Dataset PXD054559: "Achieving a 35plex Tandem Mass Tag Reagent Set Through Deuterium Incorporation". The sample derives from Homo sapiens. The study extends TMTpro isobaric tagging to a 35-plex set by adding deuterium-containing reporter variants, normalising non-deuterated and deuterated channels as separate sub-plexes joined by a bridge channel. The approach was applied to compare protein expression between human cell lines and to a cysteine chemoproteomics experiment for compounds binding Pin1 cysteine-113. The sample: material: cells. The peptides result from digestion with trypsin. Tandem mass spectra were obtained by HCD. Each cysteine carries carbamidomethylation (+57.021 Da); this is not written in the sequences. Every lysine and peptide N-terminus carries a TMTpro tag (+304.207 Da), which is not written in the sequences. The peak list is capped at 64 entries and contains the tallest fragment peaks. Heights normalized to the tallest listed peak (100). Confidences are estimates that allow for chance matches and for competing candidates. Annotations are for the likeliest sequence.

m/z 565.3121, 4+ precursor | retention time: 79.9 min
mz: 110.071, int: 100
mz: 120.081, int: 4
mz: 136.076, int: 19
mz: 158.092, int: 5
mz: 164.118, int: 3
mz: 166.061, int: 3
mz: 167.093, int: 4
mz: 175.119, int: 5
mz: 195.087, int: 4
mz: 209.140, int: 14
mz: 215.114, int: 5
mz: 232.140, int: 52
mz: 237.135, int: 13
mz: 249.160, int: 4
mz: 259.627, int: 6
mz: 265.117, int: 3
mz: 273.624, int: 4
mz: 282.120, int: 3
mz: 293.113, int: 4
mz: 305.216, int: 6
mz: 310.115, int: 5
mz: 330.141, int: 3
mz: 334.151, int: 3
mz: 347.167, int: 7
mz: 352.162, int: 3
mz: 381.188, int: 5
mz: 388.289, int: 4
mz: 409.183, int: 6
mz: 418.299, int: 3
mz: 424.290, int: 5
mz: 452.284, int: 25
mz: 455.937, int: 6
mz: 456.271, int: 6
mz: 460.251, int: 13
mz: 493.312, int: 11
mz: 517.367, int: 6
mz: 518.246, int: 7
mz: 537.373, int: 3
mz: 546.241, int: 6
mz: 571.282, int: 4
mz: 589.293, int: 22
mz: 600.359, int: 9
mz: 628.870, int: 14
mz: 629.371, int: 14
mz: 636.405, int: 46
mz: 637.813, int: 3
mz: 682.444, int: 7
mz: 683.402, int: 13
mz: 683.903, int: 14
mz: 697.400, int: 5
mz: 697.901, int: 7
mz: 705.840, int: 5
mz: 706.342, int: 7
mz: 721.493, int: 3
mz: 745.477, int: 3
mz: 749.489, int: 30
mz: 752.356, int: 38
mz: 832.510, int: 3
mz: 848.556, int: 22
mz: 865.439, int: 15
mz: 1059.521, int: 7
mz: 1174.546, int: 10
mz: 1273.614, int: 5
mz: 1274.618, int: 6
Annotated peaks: 175.119: y1 +R, 232.140: y2 +G, 347.167: y3 +D, 460.251: y4 +L, 589.293: y5 +E, 752.356: y6 +Y, 865.439: y7 +L, 1059.521: y9 +GH, 1174.546: y10 +D, 1273.614: y11 +V, 705.840: y12++ +H, 452.284: b1 +F, 636.405: b3 +IA, 749.489: b4 +L, 848.556: b5 +V, 493.312: b6++ +H, 600.359: b8++ +VD, 628.870: b9++ +G, 697.400: b10++ +H, 158.092: y1-NH3, 215.114: y2-NH3, 330.141: y3-NH3, 571.282: y5-H2O, 424.290: a1, 537.373: a2, 721.493: a4, 167.093: int GH-CO, 195.087: int GH, 209.140: int VH-CO, 237.135: int VH, 265.117: int YE-CO, 293.113: int YE, 310.115: int DGH, 352.162: int HVD, 409.183: int HVDG, 110.071: imm H, 120.081: imm F, 136.076: imm Y, 305.216: whole tag, 629.371: b9++ M+1, 697.901: b10++ M+1, 706.342: y12++ M+1, 1274.618: y11 M+1
Assignment: FIALVHVDGHLYELDGR
Confidence: 99%
Modified residues: only the fixed ones | Molecular formula: C98[13C]7H161N25[15N]2O28 | Cleavages seen: 15 of 16 | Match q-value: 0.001 | Source protein: Ubiquitin carboxyl-terminal hydrolase isozyme L3 (UCHL3, P15374) | Location: 170-186 | Precursor neutral mass: 2257.219 Da | Termini: one end was not made by the enzyme